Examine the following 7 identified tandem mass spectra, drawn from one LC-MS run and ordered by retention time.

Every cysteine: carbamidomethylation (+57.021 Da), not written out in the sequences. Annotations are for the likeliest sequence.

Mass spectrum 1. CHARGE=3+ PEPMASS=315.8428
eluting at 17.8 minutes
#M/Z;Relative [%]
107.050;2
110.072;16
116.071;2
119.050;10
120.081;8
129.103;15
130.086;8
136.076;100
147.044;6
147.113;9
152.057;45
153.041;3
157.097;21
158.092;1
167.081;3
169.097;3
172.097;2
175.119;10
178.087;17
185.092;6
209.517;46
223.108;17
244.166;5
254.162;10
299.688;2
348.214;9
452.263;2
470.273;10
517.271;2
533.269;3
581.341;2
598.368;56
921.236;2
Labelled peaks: 147.113 = y1 | 598.368 = y5 | 299.688 = y5^2 | 348.214 = y6^2 | 129.103 = y1-H2O | 130.086 = y1-NH3 | 116.071 = y2-NH3^2 | 581.341 = y5-NH3 | 223.108 = a2 | 157.097 = int(SP-CO) | 167.081 = int(SP-H2O) | 185.092 = int(SP) | 254.162 = int(PR) | 452.263 = int(PRPT) | 136.076 = imm(Y)
Peptide call: YSPPRPTK (prob. 90%)
Molecular formula: C43H68N12O12
Theoretical neutral mass: 944.5080 Da

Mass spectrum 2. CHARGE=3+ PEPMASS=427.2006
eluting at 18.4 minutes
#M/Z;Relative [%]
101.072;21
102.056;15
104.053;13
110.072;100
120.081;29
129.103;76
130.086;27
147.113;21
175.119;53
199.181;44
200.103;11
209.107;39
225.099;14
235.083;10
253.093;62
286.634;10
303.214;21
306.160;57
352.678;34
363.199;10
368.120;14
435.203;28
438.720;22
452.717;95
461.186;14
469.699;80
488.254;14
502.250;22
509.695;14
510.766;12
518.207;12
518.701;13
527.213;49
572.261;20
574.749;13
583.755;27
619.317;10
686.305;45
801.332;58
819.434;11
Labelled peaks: 175.119 = y1 | 306.160 = y2 | 435.203 = y3 | 572.261 = y4 | 286.634 = y4^2 | 686.305 = y5 | 801.332 = y6 | 469.699 = y7^2 | 527.213 = y8^2 | 583.755 = y9^2 | 461.186 = y7-NH3^2 | 518.207 = y8-H2O^2 | 518.701 = y8-NH3^2 | 574.749 = y9-H2O^2 | 199.181 = a2 | 225.099 = int(DH-CO) | 253.093 = int(DH) | 368.120 = int(DHD) | 102.056 = imm(E) | 104.053 = imm(M) | 110.072 = imm(H)
Peptide call: ILDHDNHEMR (prob. 99%)
Molecular formula: C52H82N18O18S
Theoretical neutral mass: 1278.5775 Da

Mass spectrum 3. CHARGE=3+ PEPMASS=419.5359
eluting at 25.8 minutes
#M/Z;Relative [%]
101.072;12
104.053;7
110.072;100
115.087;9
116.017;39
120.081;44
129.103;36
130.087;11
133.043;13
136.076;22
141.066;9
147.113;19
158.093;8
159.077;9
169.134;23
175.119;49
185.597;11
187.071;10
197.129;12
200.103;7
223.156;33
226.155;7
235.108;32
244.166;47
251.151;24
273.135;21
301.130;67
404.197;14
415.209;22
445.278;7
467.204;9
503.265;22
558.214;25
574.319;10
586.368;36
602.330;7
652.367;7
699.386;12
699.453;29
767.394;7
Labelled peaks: 147.113 = y1 | 244.166 = y2 | 404.197 = y3 | 503.265 = y4 | 602.330 = y5 | 699.386 = y6 | 301.130 = b2 | 558.214 = b4 | 129.103 = y1-H2O | 130.087 = y1-NH3 | 226.155 = y2-H2O | 273.135 = a2 | 169.134 = int(PV-CO) | 197.129 = int(PV) | 110.072 = imm(H) | 133.043 = imm(C(cam)) | 136.076 = imm(Y)
Peptide call: HYPCPVVCPK (prob. 99%)
Molecular formula: C56H85N15O14S2
Theoretical neutral mass: 1255.5842 Da

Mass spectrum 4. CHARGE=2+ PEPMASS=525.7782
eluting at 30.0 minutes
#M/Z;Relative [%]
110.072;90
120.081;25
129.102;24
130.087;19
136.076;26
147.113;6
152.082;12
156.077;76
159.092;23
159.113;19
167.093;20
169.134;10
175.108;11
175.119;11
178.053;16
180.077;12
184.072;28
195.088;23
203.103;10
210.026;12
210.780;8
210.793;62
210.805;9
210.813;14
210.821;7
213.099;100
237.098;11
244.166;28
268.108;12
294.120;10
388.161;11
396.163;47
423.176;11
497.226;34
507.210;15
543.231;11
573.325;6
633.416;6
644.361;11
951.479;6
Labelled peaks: 147.113 = y1 | 244.166 = y2 | 573.325 = y5 | 644.361 = y6 | 951.479 = y9 | 129.102 = y1-H2O | 130.087 = y1-NH3 | 159.113 = a2 | 136.076 = imm(Y)
Peptide call: VSGYASELPK (prob. 90%)
Molecular formula: C47H75N11O16
Theoretical neutral mass: 1049.5393 Da

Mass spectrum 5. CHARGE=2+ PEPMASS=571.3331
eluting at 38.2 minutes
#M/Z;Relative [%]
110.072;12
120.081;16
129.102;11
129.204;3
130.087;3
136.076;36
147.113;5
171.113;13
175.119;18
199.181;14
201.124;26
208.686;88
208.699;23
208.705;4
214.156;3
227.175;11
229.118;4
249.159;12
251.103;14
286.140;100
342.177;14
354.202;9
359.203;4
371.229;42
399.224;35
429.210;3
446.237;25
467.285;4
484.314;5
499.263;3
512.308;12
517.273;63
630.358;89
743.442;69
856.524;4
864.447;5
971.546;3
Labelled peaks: 175.119 = y1 | 359.203 = y3 | 446.237 = y4 | 517.273 = y5 | 630.358 = y6 | 743.442 = y7 | 856.524 = y8 | 971.546 = y9 | 171.113 = b2 | 286.140 = b3 | 399.224 = b4 | 512.308 = b5 | 342.177 = y3-NH3 | 429.210 = y4-NH3 | 499.263 = y5-H2O | 371.229 = a4 | 484.314 = a5 | 199.181 = int(II-CO) | 201.124 = int(DI-CO) | 227.175 = int(II) | 229.118 = int(DI)
Peptide call: LGDIIIASPSR (prob. 99%)
Molecular formula: C50H88N14O16
Theoretical neutral mass: 1140.6503 Da

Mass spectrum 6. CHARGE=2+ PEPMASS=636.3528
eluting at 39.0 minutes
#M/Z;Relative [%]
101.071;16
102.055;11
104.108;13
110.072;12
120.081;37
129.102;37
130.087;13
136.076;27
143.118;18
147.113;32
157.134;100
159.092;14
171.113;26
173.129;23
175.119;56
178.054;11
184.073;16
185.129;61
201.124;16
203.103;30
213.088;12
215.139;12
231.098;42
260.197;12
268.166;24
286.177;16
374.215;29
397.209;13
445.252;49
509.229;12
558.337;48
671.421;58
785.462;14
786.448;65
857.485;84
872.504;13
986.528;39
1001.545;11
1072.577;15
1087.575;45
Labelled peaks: 175.119 = y1 | 374.215 = y3 | 445.252 = y4 | 558.337 = y5 | 671.421 = y6 | 786.448 = y7 | 857.485 = y8 | 986.528 = y9 | 1087.575 = y10 | 185.129 = b2 | 286.177 = b3 | 268.166 = b3-H2O | 397.209 = b4-H2O | 157.134 = a2 | 203.103 = int(TE-CO) | 213.088 = int(TE-H2O) | 215.139 = int(LT) | 231.098 = int(TE) | 101.071 = imm(Q) | 102.055 = imm(E)
Peptide call: ALTEADLLAAQR (prob. 99%)
Molecular formula: C54H94N16O19
Theoretical neutral mass: 1270.6881 Da
Organism: Macrostomum lignano

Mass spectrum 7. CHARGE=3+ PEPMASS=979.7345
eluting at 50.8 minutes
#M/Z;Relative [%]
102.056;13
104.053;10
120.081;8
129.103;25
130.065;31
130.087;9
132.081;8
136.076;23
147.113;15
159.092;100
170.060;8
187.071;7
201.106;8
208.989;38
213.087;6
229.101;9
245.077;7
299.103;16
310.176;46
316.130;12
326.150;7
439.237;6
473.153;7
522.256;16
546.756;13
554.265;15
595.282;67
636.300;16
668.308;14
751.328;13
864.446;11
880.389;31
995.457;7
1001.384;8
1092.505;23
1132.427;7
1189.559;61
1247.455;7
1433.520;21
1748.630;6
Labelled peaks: 147.113 = y1 | 310.176 = y2 | 522.256 = y4 | 636.300 = y5 | 751.328 = y6 | 995.457 = y8 | 1092.505 = y9 | 546.756 = y9^2 | 1189.559 = y10 | 595.282 = y10^2 | 1001.384 = b8 | 1132.427 = b9 | 1247.455 = b10 | 1433.520 = b12 | 1748.630 = b14 | 129.103 = y1-H2O | 130.087 = y1-NH3 | 187.071 = int(GE) | 201.106 = int(PM-CO) | 213.087 = int(PD) | 229.101 = int(PM) | 245.077 = int(DE) | 316.130 = int(EW) | 439.237 = int(PPMI) | 554.265 = int(PPMID) | 668.308 = int(PPMIDN) | 102.056 = imm(E) | 104.053 = imm(M) | 136.076 = imm(Y) | 159.092 = imm(W)
Peptide call: KPDDWDDEMDGEWEPPMIDNPDYK (prob. 99%)
Molecular formula: C128H177N29O47S2
Theoretical neutral mass: 2936.1793 Da

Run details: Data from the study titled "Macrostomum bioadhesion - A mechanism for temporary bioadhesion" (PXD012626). The sample was sourced from Macrostomum lignano. Sample conditions: strain: DV1; material: tail tissue; extract: deglycosylated. Enzyme used for proteolysis: trypsin. The spectra come from Q Exactive, and fragmentation was by HCD.